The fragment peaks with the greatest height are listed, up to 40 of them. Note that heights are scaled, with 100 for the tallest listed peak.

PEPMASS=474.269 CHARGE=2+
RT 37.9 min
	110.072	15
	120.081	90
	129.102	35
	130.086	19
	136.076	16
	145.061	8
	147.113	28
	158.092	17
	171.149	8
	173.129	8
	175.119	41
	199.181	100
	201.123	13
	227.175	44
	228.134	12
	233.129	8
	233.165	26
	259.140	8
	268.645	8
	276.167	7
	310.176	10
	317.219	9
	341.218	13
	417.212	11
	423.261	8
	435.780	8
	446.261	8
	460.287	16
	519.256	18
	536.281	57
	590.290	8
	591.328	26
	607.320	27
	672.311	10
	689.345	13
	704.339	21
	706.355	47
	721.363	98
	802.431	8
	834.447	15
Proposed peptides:
- LLNAPYTR (very high)
Molecular formula: C43H70N12O12
Intensity explained: 54%
Cleavages seen: 6 of 7
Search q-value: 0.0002
Precursor neutral mass: 946.523 Da
Residues whose order the peaks leave open: P5-Y6
Peak labels:
	110.072	15 "?"
	120.081	90 "?"
	129.102	35 "?"
	130.086	19 "?"
	136.076	16 "imm Y"
	145.061	8 "?"
	147.113	28 "?"
	158.092	17 "y1-NH3"
	171.149	8 "?"
	173.129	8 "?"
	175.119	41 "y1"
	199.181	100 "a2"
	201.123	13 "?"
	227.175	44 "b2"
	228.134	12 "int. LN"
	233.129	8 "?"
	233.165	26 "?"
	259.140	8 "y2-NH3"
	268.645	8 "y4 2+"
	276.167	7 "y2"
	310.176	10 "?"
	317.219	9 "?"
	341.218	13 "b3"
	417.212	11 "?"
	423.261	8 "?"
	435.780	8 "?"
	446.261	8 "?"
	460.287	16 "?"
	519.256	18 "y4-NH3"
	536.281	57 "y4"
	590.290	8 "y5-NH3"
	591.328	26 "?"
	607.320	27 "y5"
	672.311	10 "?"
	689.345	13 "?"
	704.339	21 "y6-NH3"
	706.355	47 "?"
	721.363	98 "y6"
	802.431	8 "?"
	834.447	15 "y7"

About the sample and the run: The sample is from Drosophila melanogaster. Proteins were cut into peptides with trypsin. For these measurements the instrument was Q Exactive and fragmentation was done by HCD.